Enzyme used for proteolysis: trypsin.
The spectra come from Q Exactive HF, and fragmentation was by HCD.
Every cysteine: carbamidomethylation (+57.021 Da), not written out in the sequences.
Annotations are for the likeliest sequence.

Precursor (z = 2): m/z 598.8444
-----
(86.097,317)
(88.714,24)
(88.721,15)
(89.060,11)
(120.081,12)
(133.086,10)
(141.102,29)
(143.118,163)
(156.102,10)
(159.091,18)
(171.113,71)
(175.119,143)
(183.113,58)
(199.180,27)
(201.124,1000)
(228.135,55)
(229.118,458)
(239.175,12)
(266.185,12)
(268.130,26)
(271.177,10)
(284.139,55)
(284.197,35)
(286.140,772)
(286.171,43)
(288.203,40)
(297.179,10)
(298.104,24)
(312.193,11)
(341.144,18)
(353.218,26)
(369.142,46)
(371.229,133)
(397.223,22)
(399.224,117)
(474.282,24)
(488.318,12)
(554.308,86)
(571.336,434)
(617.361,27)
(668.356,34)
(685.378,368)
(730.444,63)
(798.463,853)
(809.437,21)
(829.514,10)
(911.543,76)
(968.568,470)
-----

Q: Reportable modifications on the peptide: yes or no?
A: None.

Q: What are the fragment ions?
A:
86.10 immonium L/I
143.12 LG-CO internal
159.09 immonium W
171.11 LG internal
175.12 y1
201.12 a2
228.14 LN internal
229.12 b2
268.13 b3-H2O
271.18 y2-NH3
284.14 PW internal
284.20 LGI internal
286.14 b3
288.20 y2
371.23 a4
397.22 PWL internal
399.22 b4
474.28 y3
554.31 y4-NH3
571.34 y4
668.36 y5-NH3
685.38 y5
798.46 y6
911.54 y7
968.57 y8

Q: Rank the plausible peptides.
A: DLGILNPWLR
Chance of being right: 99%
Next best: -

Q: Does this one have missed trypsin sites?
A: No.